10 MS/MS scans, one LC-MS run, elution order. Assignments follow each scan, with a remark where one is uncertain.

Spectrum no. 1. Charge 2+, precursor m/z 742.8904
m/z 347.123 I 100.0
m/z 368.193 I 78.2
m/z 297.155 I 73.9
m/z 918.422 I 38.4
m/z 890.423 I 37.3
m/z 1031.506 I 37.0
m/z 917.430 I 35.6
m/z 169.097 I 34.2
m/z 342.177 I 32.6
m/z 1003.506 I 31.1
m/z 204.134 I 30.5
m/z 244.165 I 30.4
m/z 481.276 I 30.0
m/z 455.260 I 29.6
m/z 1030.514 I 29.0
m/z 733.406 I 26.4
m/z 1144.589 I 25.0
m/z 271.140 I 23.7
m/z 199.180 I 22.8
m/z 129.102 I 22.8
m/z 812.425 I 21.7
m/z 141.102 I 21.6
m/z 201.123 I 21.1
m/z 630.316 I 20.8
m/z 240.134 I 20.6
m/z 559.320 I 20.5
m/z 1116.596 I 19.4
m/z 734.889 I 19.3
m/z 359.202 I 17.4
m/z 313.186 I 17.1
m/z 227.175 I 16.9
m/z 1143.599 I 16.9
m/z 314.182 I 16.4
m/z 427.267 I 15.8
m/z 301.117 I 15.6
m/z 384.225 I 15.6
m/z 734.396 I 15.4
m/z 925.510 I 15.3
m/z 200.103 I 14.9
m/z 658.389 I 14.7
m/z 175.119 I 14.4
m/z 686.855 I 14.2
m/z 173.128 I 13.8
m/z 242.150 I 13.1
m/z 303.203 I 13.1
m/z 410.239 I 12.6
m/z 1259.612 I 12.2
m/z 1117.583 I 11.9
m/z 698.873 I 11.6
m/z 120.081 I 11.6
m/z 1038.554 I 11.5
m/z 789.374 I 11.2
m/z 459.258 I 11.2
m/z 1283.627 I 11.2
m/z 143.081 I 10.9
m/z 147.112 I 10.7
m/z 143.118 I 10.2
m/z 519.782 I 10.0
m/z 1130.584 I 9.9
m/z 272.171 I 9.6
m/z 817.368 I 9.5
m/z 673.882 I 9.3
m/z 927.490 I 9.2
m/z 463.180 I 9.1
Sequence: AAAGALITNT(fo)NSQPK
Confidence: about even, 40%
Alternatives: AAAGALIT(fo)NTNSQPK [about even, 40%]
Peak identities for the leading candidate: 129.102 (y1-H2O), 143.081 (b2), 147.112 (y1), 244.165 (y2), 271.140 (b4), 314.182 (a5), 342.177 (b5), 427.267 (a6), 455.260 (b6), 459.258 (y4), 917.430 (y8), 1030.514 (y9), 1143.599 (y10)

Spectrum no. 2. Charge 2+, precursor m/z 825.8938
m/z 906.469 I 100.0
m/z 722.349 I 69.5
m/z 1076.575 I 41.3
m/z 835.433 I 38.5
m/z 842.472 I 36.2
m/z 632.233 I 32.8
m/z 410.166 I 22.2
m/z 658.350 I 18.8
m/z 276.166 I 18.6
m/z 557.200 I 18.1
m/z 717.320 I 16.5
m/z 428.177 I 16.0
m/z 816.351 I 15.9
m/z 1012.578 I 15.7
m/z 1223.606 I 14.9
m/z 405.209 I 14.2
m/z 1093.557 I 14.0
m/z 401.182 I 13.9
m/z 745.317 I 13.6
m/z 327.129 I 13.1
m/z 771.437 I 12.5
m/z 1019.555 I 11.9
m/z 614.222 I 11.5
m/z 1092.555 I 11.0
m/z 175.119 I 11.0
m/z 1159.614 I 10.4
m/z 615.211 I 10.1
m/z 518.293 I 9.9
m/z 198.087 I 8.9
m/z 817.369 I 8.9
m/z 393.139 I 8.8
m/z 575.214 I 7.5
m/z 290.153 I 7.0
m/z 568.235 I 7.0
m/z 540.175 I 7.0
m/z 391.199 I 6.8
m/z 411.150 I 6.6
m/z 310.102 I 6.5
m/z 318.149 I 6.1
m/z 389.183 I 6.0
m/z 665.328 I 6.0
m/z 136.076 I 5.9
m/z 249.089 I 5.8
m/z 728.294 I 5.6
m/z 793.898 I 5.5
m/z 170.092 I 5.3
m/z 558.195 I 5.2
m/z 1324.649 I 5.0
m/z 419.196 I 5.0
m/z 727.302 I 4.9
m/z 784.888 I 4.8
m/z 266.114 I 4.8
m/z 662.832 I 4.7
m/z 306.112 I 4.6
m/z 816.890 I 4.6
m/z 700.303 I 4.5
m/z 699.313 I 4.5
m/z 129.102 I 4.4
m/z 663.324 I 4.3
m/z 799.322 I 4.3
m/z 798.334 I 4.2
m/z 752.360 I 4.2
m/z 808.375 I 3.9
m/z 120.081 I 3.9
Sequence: ANET(fo)MGIALGM(ox)IETR
Confidence: about even, 55%
Alternatives: (fo)-ANETMGIALGM(ox)IETR [less likely, 10%]
Peak identities for the leading candidate: 175.119 (y1), 276.166 (y2), 318.149 (int. LGM(ox)), 389.183 (int. ALGM(ox)), 405.209 (y3), 518.293 (y4), 557.200 (b5-H2O), 575.214 (b5), 614.222 (b6-H2O), 615.211 (b6-NH3), 632.233 (b6), 658.350 (y6-CH4SO), 665.328 (y5), 717.320 (a7), 722.349 (y6), 727.302 (b7-H2O), 728.294 (b7-NH3), 745.317 (b7), 771.437 (y7-CH4SO), 793.898 (precursor-CH4SO++), 799.322 (b8-NH3), 816.351 (b8), 816.890 (precursor-H2O++), 835.433 (y7), 842.472 (y8-CH4SO), 906.469 (y8), 1012.578 (y10-CH4SO), 1019.555 (y9), 1076.575 (y10)

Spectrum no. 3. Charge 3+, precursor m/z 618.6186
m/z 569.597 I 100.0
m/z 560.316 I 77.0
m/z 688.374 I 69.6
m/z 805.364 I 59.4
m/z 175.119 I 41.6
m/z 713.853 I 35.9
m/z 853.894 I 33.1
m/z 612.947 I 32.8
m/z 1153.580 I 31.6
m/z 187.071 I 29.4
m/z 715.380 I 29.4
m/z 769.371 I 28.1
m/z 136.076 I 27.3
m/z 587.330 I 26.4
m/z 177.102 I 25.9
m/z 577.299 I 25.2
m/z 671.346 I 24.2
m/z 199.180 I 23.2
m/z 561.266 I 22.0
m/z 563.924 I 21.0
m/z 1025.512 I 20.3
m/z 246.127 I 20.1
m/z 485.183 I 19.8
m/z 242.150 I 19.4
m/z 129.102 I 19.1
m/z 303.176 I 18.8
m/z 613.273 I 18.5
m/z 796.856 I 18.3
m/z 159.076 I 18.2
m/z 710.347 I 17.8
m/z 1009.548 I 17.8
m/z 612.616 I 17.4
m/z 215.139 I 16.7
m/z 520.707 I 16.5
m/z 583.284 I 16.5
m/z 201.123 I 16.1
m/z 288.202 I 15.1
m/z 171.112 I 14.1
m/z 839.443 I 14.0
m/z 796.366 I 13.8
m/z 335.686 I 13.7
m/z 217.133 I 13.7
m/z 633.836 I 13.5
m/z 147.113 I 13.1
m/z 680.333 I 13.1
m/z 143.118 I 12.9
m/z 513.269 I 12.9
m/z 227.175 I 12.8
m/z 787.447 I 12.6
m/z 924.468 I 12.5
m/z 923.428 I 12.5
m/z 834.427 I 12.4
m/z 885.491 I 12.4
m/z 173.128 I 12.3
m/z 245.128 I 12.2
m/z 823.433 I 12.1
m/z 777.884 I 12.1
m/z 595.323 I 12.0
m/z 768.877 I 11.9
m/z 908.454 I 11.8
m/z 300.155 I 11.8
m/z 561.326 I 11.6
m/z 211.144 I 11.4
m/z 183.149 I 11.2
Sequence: FPSQNDLEAVQGNIQR and a calcium ion in place of two protons (+37.947 Da), position not fixed by the fragments
Confidence: about even, 40%
Alternatives: none
Peak identities: 175.119 (y1), 217.133 (a2), 245.128 (b2), 300.155 (int. EAV), 303.176 (y2), 569.597 (y15+++), 587.330 (y5), 612.616 (precursor-H2O+++), 612.947 (precursor-NH3+++), 715.380 (y6), 796.366 (y14-H2O++), 796.856 (y14-NH3++), 805.364 (y14++), 853.894 (y15++), 885.491 (y8)

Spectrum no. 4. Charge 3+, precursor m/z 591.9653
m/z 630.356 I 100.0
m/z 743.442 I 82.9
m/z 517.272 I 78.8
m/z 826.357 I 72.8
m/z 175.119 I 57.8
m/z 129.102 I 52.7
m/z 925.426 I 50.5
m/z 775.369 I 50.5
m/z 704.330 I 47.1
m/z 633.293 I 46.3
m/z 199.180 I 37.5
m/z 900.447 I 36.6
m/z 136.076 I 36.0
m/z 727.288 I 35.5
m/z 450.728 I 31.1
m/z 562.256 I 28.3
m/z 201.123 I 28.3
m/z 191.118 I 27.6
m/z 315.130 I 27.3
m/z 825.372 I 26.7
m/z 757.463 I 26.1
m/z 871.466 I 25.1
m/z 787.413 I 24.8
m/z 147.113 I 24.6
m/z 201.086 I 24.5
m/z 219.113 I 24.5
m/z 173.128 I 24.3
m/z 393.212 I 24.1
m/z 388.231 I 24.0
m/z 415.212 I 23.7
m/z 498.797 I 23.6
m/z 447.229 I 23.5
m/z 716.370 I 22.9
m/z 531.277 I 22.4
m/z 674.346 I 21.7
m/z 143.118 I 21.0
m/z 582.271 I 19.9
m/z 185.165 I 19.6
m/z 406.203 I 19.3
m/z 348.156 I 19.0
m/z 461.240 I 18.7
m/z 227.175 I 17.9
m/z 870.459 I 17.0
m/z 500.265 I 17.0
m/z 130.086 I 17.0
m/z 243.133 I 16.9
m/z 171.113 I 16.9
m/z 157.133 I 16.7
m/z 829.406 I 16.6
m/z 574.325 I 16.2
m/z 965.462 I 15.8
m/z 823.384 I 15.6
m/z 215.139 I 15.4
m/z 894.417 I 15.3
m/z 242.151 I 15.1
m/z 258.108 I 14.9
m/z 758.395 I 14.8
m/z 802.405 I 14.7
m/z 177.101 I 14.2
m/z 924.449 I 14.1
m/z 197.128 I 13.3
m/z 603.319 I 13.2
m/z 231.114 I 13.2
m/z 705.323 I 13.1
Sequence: MKT(fo)PLTEAVAAADSQGR
Confidence: about even, 40%
Alternatives: MKTPLT(fo)EAVAAADSQGR [about even, 40%]; (fo)-MKTPLTEAVAAADSQGR [less likely, 5%]
Peak identities for the leading candidate: 175.119 (y1), 242.151 (int. AVA), 258.108 (int. AAD), 406.203 (b7-H2O++), 415.212 (b7++), 447.229 (y4), 450.728 (b8++), 500.265 (b9++), 562.256 (y5), 633.293 (y6), 704.330 (y7), 775.369 (y8), 829.406 (b7), 900.447 (b8)

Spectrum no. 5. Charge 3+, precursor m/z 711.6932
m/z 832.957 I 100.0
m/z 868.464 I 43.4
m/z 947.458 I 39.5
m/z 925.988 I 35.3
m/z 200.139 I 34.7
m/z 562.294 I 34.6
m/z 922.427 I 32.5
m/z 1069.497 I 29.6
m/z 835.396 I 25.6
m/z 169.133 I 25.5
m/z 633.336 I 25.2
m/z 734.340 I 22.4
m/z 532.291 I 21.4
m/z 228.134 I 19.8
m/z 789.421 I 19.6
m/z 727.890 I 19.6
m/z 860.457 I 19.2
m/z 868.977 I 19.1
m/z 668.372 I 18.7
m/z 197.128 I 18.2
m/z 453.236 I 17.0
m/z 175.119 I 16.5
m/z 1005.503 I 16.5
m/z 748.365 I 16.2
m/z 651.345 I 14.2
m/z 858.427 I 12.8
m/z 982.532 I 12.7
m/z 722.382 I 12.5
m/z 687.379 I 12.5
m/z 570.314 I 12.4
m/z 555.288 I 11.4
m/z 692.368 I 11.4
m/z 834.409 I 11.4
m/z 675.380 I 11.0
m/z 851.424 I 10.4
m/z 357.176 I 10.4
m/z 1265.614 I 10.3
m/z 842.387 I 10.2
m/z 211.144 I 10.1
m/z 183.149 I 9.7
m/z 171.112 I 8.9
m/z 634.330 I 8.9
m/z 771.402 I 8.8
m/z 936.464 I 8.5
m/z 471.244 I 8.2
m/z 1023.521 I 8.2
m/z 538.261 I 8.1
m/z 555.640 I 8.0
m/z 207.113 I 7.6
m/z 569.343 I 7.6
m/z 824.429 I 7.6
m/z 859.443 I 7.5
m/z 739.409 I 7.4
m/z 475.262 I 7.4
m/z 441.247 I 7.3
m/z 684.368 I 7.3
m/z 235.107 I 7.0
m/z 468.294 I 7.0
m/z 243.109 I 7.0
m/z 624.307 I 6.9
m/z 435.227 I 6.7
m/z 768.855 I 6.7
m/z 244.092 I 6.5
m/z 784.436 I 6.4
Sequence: (cam)-GIVNNLAEPVFSSDTPM(ox)IR
Confidence: about even, 50%
Alternatives: none
Peak identities: 175.119 (y1), 200.139 (a2), 228.134 (b2), 441.247 (b4), 468.294 (y4-CH4SO), 532.291 (y4), 538.261 (b5-NH3), 555.288 (b5), 569.343 (y5-CH4SO), 624.307 (y11-H2O++), 633.336 (y5), 651.345 (b6-NH3), 668.372 (b6), 684.368 (y6-CH4SO), 722.382 (b7-NH3), 739.409 (b7), 748.365 (y6), 771.402 (y7-CH4SO), 835.396 (y7), 851.424 (b8-NH3), 858.427 (y8-CH4SO), 922.427 (y8), 1005.503 (y9-CH4SO), 1069.497 (y9), 1265.614 (y11)

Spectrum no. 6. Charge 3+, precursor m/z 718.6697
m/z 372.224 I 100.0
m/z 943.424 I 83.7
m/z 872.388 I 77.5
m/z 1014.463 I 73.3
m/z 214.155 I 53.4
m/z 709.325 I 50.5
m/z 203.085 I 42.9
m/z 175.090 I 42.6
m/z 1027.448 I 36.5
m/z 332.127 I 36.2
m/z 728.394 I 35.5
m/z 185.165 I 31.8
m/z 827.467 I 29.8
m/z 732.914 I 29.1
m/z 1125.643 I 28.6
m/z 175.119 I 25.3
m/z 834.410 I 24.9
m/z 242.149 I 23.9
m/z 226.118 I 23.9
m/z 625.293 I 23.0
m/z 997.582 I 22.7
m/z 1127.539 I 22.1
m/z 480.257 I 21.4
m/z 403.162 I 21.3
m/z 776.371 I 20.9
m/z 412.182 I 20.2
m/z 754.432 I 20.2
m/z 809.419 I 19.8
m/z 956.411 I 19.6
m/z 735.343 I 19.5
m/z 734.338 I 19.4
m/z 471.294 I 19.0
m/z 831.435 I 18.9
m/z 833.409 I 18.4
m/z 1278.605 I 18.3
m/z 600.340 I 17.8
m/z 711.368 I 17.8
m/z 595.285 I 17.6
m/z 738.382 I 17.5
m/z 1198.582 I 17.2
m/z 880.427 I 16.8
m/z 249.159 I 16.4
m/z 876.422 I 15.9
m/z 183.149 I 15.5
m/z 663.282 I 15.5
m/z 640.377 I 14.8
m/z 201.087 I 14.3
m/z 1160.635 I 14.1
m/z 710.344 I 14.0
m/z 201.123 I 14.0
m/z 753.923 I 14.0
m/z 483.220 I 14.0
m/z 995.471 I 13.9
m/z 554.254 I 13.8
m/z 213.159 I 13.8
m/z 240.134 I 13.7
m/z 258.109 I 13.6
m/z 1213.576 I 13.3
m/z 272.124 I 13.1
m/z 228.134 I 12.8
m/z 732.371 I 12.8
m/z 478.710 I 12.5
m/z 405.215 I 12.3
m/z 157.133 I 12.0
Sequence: AMEAPAAGDAAALAAYNN(deam)TFGR
Confidence: highly likely, 95%
Alternatives: none
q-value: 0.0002
Peak identities: 175.090 (a2), 175.119 (y1), 203.085 (b2), 240.134 (int. APA), 258.109 (int. DAA), 332.127 (b3), 403.162 (b4), 412.182 (int. PAAGD), 480.257 (y4), 483.220 (int. PAAGDA), 595.285 (y5), 709.325 (y6), 872.388 (y7), 876.422 (y18++), 943.424 (y8), 956.411 (b11), 1014.463 (y9), 1027.448 (b12), 1127.539 (y10), 1198.582 (y11)

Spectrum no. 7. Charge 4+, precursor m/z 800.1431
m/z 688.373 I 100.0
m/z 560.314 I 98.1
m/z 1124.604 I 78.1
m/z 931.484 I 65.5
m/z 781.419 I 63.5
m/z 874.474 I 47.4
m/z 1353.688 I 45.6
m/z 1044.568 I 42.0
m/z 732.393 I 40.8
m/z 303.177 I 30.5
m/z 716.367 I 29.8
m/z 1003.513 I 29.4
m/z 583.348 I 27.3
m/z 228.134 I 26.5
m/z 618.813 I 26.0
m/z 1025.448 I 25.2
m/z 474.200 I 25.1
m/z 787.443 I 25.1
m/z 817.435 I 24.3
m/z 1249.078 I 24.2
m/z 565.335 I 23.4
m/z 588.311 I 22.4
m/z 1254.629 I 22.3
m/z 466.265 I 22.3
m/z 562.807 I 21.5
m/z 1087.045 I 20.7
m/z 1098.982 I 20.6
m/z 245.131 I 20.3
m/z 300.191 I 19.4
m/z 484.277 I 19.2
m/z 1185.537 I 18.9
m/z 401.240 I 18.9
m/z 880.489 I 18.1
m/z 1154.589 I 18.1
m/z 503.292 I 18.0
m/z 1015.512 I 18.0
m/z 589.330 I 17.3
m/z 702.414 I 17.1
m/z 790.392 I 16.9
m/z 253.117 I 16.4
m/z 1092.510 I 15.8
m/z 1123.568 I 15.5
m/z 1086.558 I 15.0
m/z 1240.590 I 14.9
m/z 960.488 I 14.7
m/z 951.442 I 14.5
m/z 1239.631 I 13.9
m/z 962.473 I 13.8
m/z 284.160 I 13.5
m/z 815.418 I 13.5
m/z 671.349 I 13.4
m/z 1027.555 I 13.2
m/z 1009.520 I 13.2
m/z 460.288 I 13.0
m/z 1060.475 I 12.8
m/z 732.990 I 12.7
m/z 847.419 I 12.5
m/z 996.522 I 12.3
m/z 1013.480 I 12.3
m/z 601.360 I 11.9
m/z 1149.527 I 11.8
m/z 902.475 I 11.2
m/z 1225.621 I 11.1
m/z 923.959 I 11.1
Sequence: SVITTVVGAADSASRFPSAS(fo)DM(ox)ESVQGSIQR
Confidence: less likely, 10%
Alternatives: SVITTVVGAADSASRFPS(fo)ASDM(ox)ESVQGSIQR [less likely, 10%]; SVITTVVGAADSAS(fo)RFPSASDM(ox)ESVQGSIQR [less likely, 10%]; SVITTVVGAADS(fo)ASRFPSASDM(ox)ESVQGSIQR [less likely, 5%]
Peak identities for the leading candidate: 228.134 (int. VGA), 300.191 (b3), 303.177 (y2), 401.240 (b4), 484.277 (b5-H2O), 503.292 (y4), 560.314 (y5), 583.348 (b6-H2O), 601.360 (b6), 671.349 (y6-NH3), 688.373 (y6), 787.443 (y7), 874.474 (y8), 996.522 (b11-H2O), 1003.513 (y9), 1013.480 (y18++), 1086.558 (y10-CH4SO), 1092.510 (y20++), 1154.589 (b13-H2O), 1185.537 (y22++)

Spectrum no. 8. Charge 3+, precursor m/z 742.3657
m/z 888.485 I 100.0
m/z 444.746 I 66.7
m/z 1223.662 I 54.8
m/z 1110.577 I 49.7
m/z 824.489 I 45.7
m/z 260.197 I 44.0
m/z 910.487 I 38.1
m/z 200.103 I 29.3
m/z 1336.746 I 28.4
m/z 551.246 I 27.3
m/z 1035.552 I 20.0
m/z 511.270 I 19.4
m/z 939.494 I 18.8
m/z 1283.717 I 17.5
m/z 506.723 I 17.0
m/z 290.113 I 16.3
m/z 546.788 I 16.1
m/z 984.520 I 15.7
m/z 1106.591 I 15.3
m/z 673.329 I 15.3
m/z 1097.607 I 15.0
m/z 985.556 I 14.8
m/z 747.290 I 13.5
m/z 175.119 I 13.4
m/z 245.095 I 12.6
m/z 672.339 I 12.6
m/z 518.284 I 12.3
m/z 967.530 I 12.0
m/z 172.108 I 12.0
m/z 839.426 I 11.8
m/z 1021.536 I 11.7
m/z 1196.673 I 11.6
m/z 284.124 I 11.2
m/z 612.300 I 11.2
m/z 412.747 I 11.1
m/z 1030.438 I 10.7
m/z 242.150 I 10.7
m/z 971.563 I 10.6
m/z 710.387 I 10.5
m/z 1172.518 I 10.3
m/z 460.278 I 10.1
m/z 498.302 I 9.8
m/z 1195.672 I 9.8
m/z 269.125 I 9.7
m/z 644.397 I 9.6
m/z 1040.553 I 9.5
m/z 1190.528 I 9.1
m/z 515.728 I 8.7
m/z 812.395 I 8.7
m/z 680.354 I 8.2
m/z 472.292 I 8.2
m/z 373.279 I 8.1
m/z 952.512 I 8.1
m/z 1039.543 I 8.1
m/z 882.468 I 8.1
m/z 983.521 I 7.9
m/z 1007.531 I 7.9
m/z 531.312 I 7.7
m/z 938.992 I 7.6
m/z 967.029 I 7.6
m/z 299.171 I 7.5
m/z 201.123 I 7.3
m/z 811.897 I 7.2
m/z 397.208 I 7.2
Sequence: SW(ox)SSPADLSTAAFPM(ox)LAALEK
Confidence: less likely, 35%
Alternatives: none
Peak identities: 284.124 (int. PAD), 290.113 (b2), 397.208 (int. PADL), 412.747 (y8-CH4SO++), 444.746 (y8++), 460.278 (y4), 518.284 (y9++), 531.312 (y5), 644.397 (y6), 747.290 (b7), 824.489 (y8-CH4SO), 888.485 (y8), 1030.438 (b10-H2O), 1035.552 (y9), 1106.591 (y10), 1172.518 (b12-H2O), 1190.528 (b12)

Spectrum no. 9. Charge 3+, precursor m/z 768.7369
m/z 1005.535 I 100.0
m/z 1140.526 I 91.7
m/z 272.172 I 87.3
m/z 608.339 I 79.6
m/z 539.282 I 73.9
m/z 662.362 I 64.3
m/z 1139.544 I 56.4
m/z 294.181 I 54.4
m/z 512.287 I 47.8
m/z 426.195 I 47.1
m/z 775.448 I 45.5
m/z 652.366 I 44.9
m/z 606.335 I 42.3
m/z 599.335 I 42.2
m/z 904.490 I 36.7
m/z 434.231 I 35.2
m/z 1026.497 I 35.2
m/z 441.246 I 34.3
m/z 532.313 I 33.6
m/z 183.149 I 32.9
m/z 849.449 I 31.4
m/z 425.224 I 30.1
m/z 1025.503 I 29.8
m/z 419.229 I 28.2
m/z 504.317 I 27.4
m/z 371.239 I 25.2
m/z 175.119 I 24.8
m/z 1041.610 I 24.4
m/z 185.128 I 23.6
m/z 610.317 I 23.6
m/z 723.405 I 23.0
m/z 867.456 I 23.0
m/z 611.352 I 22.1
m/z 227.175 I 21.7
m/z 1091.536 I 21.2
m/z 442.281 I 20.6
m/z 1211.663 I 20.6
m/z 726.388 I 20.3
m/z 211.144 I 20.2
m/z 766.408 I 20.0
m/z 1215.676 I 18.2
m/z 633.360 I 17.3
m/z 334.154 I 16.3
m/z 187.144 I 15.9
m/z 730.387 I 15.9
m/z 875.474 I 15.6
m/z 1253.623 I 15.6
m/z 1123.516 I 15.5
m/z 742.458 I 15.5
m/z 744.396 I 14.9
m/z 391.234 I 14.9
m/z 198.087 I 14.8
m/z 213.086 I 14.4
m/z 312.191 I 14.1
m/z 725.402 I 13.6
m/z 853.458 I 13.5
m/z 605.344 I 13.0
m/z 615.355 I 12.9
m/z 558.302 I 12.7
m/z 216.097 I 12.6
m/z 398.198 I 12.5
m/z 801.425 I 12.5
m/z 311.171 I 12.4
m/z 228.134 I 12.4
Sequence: ALPDGGVIINTLN(deam)GDQNVAFFK
Confidence: more likely than not, 80%
Alternatives: ALPDGGVIINTLNGDQNVAFFK picked at isotope +1 [less likely, 10%]
Peak identities for the leading candidate: 185.128 (b2), 294.181 (y2), 426.195 (int. PDGGV), 441.246 (y3), 512.287 (y4), 539.282 (int. PDGGVI), 610.317 (b7), 611.352 (y5), 723.405 (b8), 725.402 (y6), 853.458 (y7), 1025.503 (y9), 1026.497 (y9 isotope), 1123.516 (y10-NH3), 1140.526 (y10), 1253.623 (y11)

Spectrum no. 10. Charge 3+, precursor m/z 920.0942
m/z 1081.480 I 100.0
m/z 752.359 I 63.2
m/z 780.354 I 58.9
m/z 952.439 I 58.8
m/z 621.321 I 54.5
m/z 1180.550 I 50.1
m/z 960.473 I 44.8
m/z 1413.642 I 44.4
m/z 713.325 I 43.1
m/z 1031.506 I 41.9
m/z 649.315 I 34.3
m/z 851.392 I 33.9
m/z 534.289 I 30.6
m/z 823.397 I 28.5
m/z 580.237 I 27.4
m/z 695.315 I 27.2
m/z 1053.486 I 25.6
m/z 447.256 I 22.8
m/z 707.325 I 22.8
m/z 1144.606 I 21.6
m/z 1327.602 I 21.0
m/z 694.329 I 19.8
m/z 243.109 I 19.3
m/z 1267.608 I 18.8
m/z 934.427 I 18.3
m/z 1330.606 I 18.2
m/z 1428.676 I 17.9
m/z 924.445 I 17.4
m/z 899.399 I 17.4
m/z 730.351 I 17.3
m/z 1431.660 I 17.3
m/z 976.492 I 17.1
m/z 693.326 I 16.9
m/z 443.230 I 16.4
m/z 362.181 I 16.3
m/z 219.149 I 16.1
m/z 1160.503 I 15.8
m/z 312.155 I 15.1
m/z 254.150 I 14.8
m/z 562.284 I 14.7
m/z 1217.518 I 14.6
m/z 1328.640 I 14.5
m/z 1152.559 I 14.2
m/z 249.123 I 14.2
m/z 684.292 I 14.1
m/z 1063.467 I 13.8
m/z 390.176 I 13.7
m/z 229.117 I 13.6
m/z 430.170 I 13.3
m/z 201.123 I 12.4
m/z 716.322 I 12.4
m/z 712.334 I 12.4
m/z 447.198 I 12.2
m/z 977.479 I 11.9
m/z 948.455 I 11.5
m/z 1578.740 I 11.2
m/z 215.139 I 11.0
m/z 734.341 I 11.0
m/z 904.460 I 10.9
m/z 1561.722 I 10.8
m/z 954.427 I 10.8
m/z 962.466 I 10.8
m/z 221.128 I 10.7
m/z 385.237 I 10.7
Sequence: AGNFGPSVWDEGLTFVET(fo)AMSSGGSVK
Confidence: about even, 55%
Alternatives: AGNFGPSVWDEGLTFVETAMS(fo)SGGSVK [less likely, 15%]; AGNFGPSVWDEGLTFVETAMSS(fo)GGSVK [less likely, 15%]
Peak identities for the leading candidate: 201.123 (int. VE-CO), 215.139 (int. LT), 221.128 (int. TF-CO), 229.117 (int. VE), 243.109 (b3), 249.123 (int. TF), 362.181 (a4), 390.176 (b4), 430.170 (b5-NH3), 447.198 (b5), 447.256 (y5), 534.289 (y6), 621.321 (y7), 712.334 (b8-H2O), 713.325 (b8-NH3), 730.351 (b8), 752.359 (y8), 823.397 (y9), 899.399 (b9-NH3), 934.427 (y10-H2O), 952.439 (y10), 1063.467 (y11-H2O), 1081.480 (y11), 1160.503 (b11), 1180.550 (y12), 1217.518 (b12), 1330.606 (b13), 1413.642 (b14-H2O), 1428.676 (y14), 1431.660 (b14)

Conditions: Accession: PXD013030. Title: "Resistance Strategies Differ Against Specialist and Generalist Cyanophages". Sample details: organism: Synechococcus; treatment: cyanophage infection. Digested with trypsin. Precursors were fragmented using HCD; instrument: Q Exactive.